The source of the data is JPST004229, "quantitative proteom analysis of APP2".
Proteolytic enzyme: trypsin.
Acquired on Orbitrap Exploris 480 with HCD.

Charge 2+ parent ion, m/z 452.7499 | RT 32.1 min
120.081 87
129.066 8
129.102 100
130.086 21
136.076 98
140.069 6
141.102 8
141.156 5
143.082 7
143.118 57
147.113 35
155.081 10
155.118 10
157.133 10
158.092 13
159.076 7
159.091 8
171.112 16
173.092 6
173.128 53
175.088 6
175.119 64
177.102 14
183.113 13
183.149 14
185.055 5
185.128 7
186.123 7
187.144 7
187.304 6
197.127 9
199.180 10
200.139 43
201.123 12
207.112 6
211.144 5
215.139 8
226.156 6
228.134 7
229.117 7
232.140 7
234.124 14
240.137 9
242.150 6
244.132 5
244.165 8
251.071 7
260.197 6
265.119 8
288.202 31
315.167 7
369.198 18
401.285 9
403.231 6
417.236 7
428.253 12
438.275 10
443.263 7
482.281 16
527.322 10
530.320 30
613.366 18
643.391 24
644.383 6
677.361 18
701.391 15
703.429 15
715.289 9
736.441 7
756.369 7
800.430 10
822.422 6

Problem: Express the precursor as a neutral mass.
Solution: M = (m/z − 1.00728) × 2 = 903.485 Da.

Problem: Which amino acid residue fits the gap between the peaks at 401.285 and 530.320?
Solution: The gap comes to 129.035. The residue that fits is glutamate (E), residue mass 129.043.

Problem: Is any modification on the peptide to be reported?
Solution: Yes, the peptide has oxidation on M4.

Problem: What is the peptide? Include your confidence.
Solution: GAVM(ox)EILR
Probability: 95%

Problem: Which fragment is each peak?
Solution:
129.066	b2+
158.092	y1-NH3+
175.119	y1+
200.139	a3+
228.134	b3+
288.202	y2+
401.285	y3+
530.320	y4+
613.366	y5-CH4SO+
677.361	y5+

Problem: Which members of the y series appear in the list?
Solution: y1, y2, y3, y4 and y5.

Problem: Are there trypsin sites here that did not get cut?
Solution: Count: 0.

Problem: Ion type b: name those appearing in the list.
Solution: b2 and b3.

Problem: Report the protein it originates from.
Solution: Putative extensin (At2g46630, Q9ZNU3), residues 273 to 280; it is shared, with other genes numbering 1.